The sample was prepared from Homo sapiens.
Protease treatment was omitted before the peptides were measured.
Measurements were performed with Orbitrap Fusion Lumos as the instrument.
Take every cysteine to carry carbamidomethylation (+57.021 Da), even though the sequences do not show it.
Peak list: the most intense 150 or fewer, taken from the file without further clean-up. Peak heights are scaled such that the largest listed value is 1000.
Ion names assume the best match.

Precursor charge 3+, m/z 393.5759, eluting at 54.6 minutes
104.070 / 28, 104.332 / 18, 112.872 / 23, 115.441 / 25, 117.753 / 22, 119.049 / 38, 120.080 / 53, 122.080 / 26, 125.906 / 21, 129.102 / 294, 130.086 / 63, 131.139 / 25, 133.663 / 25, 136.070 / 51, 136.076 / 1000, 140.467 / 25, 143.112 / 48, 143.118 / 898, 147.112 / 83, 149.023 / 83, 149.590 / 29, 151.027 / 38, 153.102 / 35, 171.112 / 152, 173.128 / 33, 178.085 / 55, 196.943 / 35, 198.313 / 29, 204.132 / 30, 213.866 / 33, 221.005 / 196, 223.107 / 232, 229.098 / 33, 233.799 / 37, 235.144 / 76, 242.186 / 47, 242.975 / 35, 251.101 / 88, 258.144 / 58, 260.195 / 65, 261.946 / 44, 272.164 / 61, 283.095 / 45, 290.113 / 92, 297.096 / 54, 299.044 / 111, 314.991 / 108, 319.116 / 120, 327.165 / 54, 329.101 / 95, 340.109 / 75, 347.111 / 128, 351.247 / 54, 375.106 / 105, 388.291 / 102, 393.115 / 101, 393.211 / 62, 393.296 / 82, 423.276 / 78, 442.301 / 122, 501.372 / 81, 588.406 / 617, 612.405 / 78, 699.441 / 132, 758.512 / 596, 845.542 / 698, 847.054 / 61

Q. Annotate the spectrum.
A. Y immonium (136.076), a2+ (143.118), y8+ (845.542), y5+ (588.406), y7+ (758.512), y1-H2O+ (129.102), int. YS-CO (223.107), b2+ (171.112), int. ISLK (442.301), y3+ (388.291), int. YS (251.101), y1+ (147.112), y4+ (501.372), y8++ (423.276), y2+ (260.195), y1-NH3+ (130.086), int. SGI (258.144), y6++ (351.247), y2-H2O+ (242.186), b2-H2O+ (153.102)

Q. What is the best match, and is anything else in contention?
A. AVYSGISLKLK, 99%

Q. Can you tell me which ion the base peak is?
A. m/z 136.076 is Y immonium: the immonium ion of tyrosine.

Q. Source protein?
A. Unhealthy ribosome biogenesis protein 2 homolog (URB2, Q14146), residues 3 to 13.

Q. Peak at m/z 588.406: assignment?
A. The ion y5+ gives the peak at m/z 588.406; it corresponds to the last 5 residues (SLKLK), charge 1+.

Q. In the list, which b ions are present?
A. b2.